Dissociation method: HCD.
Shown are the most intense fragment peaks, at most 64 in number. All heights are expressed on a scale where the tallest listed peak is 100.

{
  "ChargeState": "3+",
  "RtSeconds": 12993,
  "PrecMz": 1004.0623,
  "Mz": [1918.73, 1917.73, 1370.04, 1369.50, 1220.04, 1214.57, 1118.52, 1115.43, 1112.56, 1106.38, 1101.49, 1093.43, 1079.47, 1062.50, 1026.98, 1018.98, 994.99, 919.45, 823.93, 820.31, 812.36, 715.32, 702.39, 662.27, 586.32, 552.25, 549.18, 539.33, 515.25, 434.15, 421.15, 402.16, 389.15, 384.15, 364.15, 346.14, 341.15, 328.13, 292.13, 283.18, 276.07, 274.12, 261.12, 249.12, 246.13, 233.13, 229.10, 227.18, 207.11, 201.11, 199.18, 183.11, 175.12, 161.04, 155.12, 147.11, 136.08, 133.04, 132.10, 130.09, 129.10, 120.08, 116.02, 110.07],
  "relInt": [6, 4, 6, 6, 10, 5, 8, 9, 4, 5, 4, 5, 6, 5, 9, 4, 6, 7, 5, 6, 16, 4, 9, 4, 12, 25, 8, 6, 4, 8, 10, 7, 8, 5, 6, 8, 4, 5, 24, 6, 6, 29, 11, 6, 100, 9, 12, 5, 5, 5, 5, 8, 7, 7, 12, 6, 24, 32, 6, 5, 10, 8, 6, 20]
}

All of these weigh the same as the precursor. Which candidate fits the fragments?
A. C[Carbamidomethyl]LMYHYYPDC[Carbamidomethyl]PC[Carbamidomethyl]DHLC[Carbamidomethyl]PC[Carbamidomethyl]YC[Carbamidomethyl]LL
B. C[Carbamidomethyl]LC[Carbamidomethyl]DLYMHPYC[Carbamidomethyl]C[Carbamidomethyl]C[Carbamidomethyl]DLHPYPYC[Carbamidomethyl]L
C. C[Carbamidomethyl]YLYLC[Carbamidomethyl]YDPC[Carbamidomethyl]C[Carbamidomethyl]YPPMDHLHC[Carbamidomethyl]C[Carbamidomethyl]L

B, i.e. C[Carbamidomethyl]LC[Carbamidomethyl]DLYMHPYC[Carbamidomethyl]C[Carbamidomethyl]C[Carbamidomethyl]DLHPYPYC[Carbamidomethyl]L. Matched fragment ions of the b and y series: 2 for A, 12 for B and 2 for C.

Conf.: confident, 99%
Fragment assignments: {"a2": 246.13, "a1": 133.04, "b2": 274.12, "y4": 552.25, "y2": 292.13, "imm. Y": 136.08, "imm. H": 110.07, "y6": 812.36, "internal PY": 261.12, "internal PYC[Carbamidomethyl]": 421.15, "internal PY-CO": 233.13, "b3": 434.15, "internal LC[Carbamidomethyl]D": 389.15, "b4": 549.18, "y12-H2O++": 820.31, "internal C[Carbamidomethyl]D": 276.07, "y1": 132.10, "y14 M+1": 1918.73, "y8": 1062.50, "b8": 1093.43, "y5": 715.32, "y14": 1917.73, "b5": 662.27}